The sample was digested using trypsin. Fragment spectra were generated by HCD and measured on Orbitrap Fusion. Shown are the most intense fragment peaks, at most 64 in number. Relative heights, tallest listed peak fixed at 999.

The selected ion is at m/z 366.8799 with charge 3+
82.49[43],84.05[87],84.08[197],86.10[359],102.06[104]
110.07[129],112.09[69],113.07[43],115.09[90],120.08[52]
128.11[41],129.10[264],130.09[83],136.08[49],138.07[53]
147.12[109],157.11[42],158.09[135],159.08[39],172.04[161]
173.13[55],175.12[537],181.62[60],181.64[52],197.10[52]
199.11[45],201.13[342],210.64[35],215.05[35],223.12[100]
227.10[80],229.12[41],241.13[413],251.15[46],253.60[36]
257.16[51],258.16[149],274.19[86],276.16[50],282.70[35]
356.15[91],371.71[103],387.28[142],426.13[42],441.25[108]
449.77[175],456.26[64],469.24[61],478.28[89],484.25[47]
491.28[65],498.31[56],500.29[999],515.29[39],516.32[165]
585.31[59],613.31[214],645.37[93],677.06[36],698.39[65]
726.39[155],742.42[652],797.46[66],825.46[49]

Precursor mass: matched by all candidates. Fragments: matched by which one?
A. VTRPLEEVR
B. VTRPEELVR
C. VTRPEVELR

Answer: B
Matched b and y ion counts: 9 for A, 11 for B and 8 for C.

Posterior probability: 0.99
Assignments:
y1 175.12
y2 274.19
y3 387.28
y4 516.32
y5 645.37
y6 742.42
y6++ 371.71
y7++ 449.77
y8++ 500.29
b2 201.13
b7 825.46
y1-H2O 157.11
y1-NH3 158.09
y2-NH3 257.16
y4-H2O 498.31
y7-NH3++ 441.25
y8-H2O++ 491.28
a2 173.13
internal PE-CO 199.11
internal PE 227.10
internal TR 258.16
internal PEE 356.15
internal PEEL 469.24
imm E-H2O 84.05
imm L/I 86.10
imm E 102.06
imm R-NH3 112.09